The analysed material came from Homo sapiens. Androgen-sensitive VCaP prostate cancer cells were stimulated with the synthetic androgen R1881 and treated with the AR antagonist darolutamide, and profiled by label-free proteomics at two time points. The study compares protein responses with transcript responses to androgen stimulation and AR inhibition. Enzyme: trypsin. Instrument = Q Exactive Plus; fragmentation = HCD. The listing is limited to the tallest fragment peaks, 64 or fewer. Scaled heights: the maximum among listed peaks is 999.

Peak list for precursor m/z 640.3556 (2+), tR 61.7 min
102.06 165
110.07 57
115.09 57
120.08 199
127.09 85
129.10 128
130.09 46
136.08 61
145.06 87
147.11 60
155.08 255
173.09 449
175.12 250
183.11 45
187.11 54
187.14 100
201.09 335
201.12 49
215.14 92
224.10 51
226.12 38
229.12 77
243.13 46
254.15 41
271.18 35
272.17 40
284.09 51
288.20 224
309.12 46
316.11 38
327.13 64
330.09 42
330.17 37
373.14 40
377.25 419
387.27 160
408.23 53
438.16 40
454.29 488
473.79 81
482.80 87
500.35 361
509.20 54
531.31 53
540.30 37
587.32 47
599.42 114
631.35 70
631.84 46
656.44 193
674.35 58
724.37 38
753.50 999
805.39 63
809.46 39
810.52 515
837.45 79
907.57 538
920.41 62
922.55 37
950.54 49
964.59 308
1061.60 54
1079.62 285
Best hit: AEN[Deamidated]GPGPGVLVLR
Confidence: 0.99
Close rivals: none found
PTMs: deamidation on N3
Theoretical neutral mass: 1278.6932 Da
Protein's organism: Homo sapiens
Stretches of unproven order: A1-E2
Peak annotations:
753.50,y7+
907.57,y9+
810.52,y8+
454.29,y9++
173.09,a2+
377.25,y7++
500.35,y4+
201.09,b2+
964.59,y10+
1079.62,y11+
155.08,internal-GP
175.12,y1+
288.20,y2+
656.44,y6+
102.06,imm(E)
387.27,y3+
599.42,y5+
482.80,y10++
127.09,internal-GP-CO
631.35,parent-H2O++
327.13,internal-N[Deamidated]GPG
509.20,b6-H2O+
408.23,internal-PGPGV
631.84,parent-NH3++
254.15,internal-PGV
373.14,b4+
316.11,b3+
271.18,y2-NH3+